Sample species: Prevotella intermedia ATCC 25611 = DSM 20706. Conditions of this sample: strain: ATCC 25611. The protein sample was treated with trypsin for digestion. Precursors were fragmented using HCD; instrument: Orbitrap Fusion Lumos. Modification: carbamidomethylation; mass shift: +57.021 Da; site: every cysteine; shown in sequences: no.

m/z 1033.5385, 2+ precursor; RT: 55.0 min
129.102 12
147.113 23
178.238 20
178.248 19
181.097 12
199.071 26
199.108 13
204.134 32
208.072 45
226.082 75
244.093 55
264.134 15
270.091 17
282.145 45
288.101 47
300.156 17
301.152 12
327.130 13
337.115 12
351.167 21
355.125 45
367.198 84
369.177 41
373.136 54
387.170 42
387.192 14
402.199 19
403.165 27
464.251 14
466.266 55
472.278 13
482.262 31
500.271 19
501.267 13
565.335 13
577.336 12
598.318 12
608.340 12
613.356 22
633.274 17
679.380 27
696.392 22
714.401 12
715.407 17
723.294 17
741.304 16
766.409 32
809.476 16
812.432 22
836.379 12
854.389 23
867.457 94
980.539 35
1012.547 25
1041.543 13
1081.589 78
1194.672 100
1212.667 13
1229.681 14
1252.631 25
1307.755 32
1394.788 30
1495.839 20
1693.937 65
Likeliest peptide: [+42.0106]-NSEPTTSILTITSNVVYGK
Posterior probability: 0.90
Other contenders: none found
Error: +2.2 ppm | Share of listed intensity explained: 64% | Bond coverage: 16 of 18 | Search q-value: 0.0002 | Observed mass: 2065.062 Da | Residues the ladder does not order: N1-S2, P4-T5
Peak identities:
129.102 12 y1-H2O
147.113 23 y1
178.238 20 unknown
178.248 19 unknown
181.097 12 PT-H2O internal
199.071 26 unknown
199.108 13 PT internal
204.134 32 y2
208.072 45 unknown
226.082 75 b2-H2O
244.093 55 b2
264.134 15 unknown
270.091 17 unknown
282.145 45 PTT-H2O internal
288.101 47 unknown
300.156 17 PTT internal
301.152 12 SNV internal
327.130 13 unknown
337.115 12 unknown
351.167 21 unknown
355.125 45 b3-H2O
367.198 84 y3
369.177 41 unknown
373.136 54 b3
387.170 42 unknown
387.192 14 unknown
402.199 19 TSNV internal
403.165 27 unknown
464.251 14 unknown
466.266 55 y4
472.278 13 unknown
482.262 31 y9-NH3^2
500.271 19 PTTSI internal
501.267 13 unknown
565.335 13 y5
577.336 12 unknown
598.318 12 unknown
608.340 12 unknown
613.356 22 PTTSIL internal
633.274 17 unknown
679.380 27 y6
696.392 22 unknown
714.401 12 unknown
715.407 17 unknown
723.294 17 unknown
741.304 16 b7-H2O
766.409 32 y7
809.476 16 unknown
812.432 22 unknown
836.379 12 unknown
854.389 23 b8-H2O
867.457 94 y8
980.539 35 y9
1012.547 25 unknown
1041.543 13 unknown
1081.589 78 y10
1194.672 100 y11
1212.667 13 unknown
1229.681 14 unknown
1252.631 25 unknown
1307.755 32 y12
1394.788 30 y13
1495.839 20 y14
1693.937 65 y16